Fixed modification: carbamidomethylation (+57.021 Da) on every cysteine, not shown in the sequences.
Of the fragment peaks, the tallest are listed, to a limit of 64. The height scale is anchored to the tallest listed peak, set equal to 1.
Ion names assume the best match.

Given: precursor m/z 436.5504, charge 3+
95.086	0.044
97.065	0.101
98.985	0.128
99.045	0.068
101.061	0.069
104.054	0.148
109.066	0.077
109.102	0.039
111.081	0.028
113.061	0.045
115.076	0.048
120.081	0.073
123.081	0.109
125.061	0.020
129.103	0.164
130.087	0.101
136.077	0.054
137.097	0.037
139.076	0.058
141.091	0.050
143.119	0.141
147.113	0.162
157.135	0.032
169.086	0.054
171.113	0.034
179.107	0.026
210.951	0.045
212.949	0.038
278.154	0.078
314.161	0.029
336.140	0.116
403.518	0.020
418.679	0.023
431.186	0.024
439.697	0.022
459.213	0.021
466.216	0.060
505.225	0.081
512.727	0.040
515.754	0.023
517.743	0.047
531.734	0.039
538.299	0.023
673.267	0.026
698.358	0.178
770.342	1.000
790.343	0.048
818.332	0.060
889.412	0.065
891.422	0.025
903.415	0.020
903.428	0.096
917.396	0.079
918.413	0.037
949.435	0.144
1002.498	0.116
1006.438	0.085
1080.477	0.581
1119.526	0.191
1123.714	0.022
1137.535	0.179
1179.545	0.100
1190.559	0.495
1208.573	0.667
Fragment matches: 770.342 is b7 | 1208.573 is y10 | 1190.559 is y10-H2O | 1119.526 is y9-H2O | 1137.535 is y9 | 129.103 is y1-H2O | 147.113 is y1 | 104.054 is imm. M | 143.119 is a2 | 130.087 is y1-NH3 | 1006.438 is y8-H2O | 278.154 is y2 | 120.081 is imm. F | 136.077 is imm. Y | 512.727 is y8++ | 171.113 is b2 | 673.267 is y5-H2O
Best candidate: VALYGIDFLMK, carrying a calcium ion in place of two protons (+37.947 Da) at an undetermined site
Estimated confidence: fairly high, 90%
Neutral mass: 1306.629 Da

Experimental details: Sample source (organism): Enterobacter cloacae. Experimental condition: strain: ATCC 23355; material: cell lysate; extract: streptavidin enrichment of click-labelled proteins. Protease used: trypsin. What were the spectra measured on? Q Exactive Plus. The software merged each recognised isotope cluster into one peak at charge 1.